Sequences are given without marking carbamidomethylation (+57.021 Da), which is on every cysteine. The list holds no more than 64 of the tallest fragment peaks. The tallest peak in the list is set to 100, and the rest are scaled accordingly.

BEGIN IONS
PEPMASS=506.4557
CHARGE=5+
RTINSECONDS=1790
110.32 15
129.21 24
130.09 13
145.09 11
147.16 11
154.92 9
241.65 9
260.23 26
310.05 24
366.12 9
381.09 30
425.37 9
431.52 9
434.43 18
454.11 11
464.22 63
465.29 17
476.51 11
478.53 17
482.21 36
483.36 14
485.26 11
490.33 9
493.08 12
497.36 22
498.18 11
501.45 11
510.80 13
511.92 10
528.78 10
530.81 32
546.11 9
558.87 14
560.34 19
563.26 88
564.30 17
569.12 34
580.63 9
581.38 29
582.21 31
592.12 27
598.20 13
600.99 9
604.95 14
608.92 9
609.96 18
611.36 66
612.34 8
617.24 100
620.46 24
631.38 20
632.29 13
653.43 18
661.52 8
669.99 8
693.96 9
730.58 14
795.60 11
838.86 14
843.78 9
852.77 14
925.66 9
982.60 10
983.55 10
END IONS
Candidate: [Carbamyl]-EHATVVGSDGGHVGTVDHVGKGEIK
Probability correct: 90%
Modifications: carbamylation on the N-terminus | Formula: C106H170N34O38 | Precursor mass error: +0.2 ppm | Share of listed intensity explained: 50% | Neutral mass: 2527.242 Da | Order not fixed by the main ion series: E1-H2, G7-S8, G10-H12, G14-V16, G20-E23
Fragment assignments:
* 145.09 = a1
* 147.16 = y1
* 241.65 = b4^2
* 260.23 = y2
* 310.05 = b2
* 381.09 = b3
* 434.43 = y8^2
* 464.22 = b4-18
* 465.29 = b4-18 13C
* 482.21 = b4
* 483.36 = b4 13C
* 530.81 = y16^3
* 563.26 = b5-18
* 564.30 = b5-18 13C
* 569.12 = y17^3
* 617.24 = y19^3
* 620.46 = y12^2
* 631.38 = y6
* 669.99 = y13^2
* 730.58 = y7
* 795.60 = y16^2
* 982.60 = y9

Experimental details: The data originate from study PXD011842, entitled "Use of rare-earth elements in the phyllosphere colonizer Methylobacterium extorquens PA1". This sample is of Methylorubrum extorquens PA1 origin. Recorded for this sample: strain: PA1; material: bacterial cells; setting: in planta (Arabidopsis thaliana phyllosphere). The proteins had been digested by trypsin. Acquired on Orbitrap Fusion with HCD. Fragment m/z values are accurate only to about 0.5.